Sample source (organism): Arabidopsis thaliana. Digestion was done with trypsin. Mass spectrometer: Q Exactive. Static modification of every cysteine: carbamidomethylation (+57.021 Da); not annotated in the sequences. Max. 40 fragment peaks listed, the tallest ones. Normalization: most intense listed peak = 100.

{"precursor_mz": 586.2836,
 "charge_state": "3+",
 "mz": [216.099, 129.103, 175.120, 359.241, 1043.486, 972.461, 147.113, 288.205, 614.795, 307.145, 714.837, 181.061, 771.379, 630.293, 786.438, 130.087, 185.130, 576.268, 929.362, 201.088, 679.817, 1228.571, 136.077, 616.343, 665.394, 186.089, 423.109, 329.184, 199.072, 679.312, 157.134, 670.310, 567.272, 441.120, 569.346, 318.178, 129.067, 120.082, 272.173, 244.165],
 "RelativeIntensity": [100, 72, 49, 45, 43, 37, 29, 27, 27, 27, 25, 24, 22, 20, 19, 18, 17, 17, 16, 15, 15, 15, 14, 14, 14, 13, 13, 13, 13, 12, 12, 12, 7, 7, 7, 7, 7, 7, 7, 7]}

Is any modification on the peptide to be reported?
The answer is no.

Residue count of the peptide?
Number of residues: 16.

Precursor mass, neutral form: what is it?
The calculation (m/z − 1.00728) × 3 returns 1755.829 Da.

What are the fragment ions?
147.113 (y1) | 307.145 (y2) | 630.293 (y5) | 972.461 (y8) | 1043.486 (y9) | 1228.571 (y11) | 614.795 (y11^2+) | 679.312 (y12^2+) | 714.837 (y13^2+) | 771.379 (y14^2+) | 216.099 (b2) | 329.184 (b3) | 129.103 (y1-H2O) | 130.087 (y1-NH3) | 670.310 (y12-H2O^2+) | 199.072 (b2-NH3) | 129.067 (internal AG) | 157.134 (internal LA-CO) | 185.130 (internal LA) | 186.089 (internal GQ) | 201.088 (internal AE) | 679.817 (y12^2+ isotope)

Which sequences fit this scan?
SQLAEGQAGERPPECK (prob. 99%)

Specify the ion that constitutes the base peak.
You are looking at b2 at m/z 216.099, which corresponds to the first 2 residues (SQ), charge 1+.

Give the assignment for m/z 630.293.
mz=630.293; ion=y5; description=the last 5 residues (PPECK), charge 1+

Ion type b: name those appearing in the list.
b2 and b3.